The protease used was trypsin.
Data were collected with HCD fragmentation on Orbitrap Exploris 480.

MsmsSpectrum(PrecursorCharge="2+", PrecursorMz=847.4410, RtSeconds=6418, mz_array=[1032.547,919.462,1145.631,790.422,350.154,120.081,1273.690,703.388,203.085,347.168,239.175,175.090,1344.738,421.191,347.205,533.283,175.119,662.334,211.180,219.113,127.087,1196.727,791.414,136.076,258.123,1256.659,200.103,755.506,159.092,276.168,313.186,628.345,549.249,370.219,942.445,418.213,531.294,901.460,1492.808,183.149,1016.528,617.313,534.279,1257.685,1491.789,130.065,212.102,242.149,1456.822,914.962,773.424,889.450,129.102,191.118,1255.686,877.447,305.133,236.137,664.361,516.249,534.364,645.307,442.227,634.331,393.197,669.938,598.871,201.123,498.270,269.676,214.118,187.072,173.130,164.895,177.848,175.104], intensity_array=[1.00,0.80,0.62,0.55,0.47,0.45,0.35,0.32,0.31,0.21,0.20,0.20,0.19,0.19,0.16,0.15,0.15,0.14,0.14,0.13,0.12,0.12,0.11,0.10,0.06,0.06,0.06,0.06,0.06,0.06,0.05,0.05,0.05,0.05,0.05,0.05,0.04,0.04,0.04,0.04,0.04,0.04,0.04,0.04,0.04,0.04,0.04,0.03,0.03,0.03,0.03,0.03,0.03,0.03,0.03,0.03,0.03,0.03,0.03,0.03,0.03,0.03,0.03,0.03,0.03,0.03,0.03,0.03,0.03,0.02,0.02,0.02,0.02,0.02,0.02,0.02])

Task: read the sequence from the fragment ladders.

The precursor's neutral mass is 1692.867 Da, given m/z 847.4410 and charge 2+.

y series, reading in from the C-terminus, initial value water plus a proton (19.018):
y1 175.119: +156.101 = R
y2 276.168: +101.049 = T
y3 347.205: +71.037 = A
y4 533.283: +186.078 = W
y6 703.388: +170.105 = tentatively A + V, or G + L/I, order unknown
y7 790.422: +87.034 = S
y8 919.462: +129.040 = E
y9 1032.547: +113.085 = L/I
y10 1145.631: +113.084 = L/I
y11 1273.690: +128.059 = Q
y12 1344.738: +71.048 = A
y13 1491.789: +147.051 = F
From the last y ion up to MH+: 202.09 = tentatively A + M, or C + V, or T + T, order unknown

b fragments, read from the N-terminus, starting with one proton (1.007):
b2 203.085: +202.078 = tentatively A + M, or C + V, or D + S, or T + T, order unknown
b3 350.154: +147.069 = F
b4 421.191: +71.037 = A
b5 549.249: +128.058 = Q
b6 662.334: +113.085 = L/I

The steps fix [202.078]FAQLLES[170.105]WATR, where a mass stands for residues that they leave open. Read L as L or I.

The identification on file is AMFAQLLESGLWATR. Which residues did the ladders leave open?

202.078 = AM (calculated 202.078)
170.105 = GL (calculated 170.106)
The whole peptide comes to 1692.866 Da, against 1692.867 measured.

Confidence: 0.99
Matched peaks: y9+ 1032.547, y8+ 919.462, y10+ 1145.631, y7+ 790.422, b3+ 350.154, Imm-F 120.081, y11+ 1273.690, y6+ 703.388, b2+ 203.085, a2+ 175.090, y12+ 1344.738, b4+ 421.191, y3+ 347.205, y4+ 533.283, y1+ 175.119, b6+ 662.334, internal-FA 219.113, internal-WA 258.123, y11-NH3+ 1256.659, internal-AQ 200.103, Imm-W 159.092, y2+ 276.168, internal-AQL 313.186, b5+ 549.249, y8-H2O+ 901.460, y13+ 1491.789, internal-QL 242.149, internal-FA-CO 191.118, y11-H2O+ 1255.686, y12-NH3++ 664.361, b6-NH3+ 645.307, a4+ 393.197